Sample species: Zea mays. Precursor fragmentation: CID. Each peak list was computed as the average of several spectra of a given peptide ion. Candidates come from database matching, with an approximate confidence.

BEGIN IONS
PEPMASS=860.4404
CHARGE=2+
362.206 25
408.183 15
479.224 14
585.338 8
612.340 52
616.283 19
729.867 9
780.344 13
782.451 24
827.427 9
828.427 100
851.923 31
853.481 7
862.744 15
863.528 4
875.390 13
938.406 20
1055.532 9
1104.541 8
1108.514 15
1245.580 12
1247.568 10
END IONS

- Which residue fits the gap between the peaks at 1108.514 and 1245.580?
  The distance between the peaks is 137.066, which fits the residue mass of histidine (H), 137.059.

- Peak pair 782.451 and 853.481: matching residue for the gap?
  The gap is 71.030, which matches alanine (A), residue mass 71.037.

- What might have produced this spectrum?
  YVVIHGIASDSVANM(+15.99)K
Probability: 0.99

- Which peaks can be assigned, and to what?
  408.183 y3; 479.224 y4; 780.344 y7; 938.406 y9; 1108.514 y11; 1245.580 y12; 362.206 b3; 612.340 b5; 782.451 b7; 853.481 b8; 1055.532 b10; 828.427 prec-CH4SO²⁺; 851.923 prec-NH3²⁺

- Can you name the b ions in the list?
  b3, b5, b7, b8 and b10.

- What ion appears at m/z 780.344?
  You are looking at y7 at m/z 780.344, which corresponds to the last 7 residues (DSVANMK), charge 1+.